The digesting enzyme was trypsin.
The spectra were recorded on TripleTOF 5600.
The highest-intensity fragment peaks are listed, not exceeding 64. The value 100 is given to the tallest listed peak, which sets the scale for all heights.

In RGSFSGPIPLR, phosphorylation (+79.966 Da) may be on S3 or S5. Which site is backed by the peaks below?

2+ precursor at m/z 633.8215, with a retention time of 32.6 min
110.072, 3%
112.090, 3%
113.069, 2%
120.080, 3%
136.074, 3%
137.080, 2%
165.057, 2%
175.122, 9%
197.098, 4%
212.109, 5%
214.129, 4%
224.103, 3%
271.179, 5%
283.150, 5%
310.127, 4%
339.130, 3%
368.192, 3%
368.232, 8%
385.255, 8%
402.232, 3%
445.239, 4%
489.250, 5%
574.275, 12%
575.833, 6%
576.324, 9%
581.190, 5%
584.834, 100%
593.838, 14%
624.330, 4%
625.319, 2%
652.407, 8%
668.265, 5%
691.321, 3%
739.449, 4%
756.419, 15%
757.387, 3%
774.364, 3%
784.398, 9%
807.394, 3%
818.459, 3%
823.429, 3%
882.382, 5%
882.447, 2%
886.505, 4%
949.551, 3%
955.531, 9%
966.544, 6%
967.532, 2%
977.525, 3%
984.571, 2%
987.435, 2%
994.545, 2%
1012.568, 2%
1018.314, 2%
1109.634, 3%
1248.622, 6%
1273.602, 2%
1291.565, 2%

Site assignment: S3 (RGS[+79.9663]FSGPIPLR). The observation of y7 at 739.449 and y8 at 886.505 is consistent with S3 and inconsistent with S5.

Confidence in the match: 0.99
Fragment matches:
- precursor-H3PO4++, 584.834
- b6-H3PO4, 574.275
- y1, 175.122
- y9-H3PO4, 955.531
- b8-H3PO4, 784.398
- y3-NH3, 368.232
- y3, 385.255
- y6, 652.407
- y2-NH3, 271.179
- b3-H3PO4, 283.150
- b8, 882.382
- y7, 739.449
- y8, 886.505
- b2, 214.129
- immonium F, 120.080
- precursor-NH3++, 625.319
- b10-H3PO4, 994.545
- y10-H3PO4, 1012.568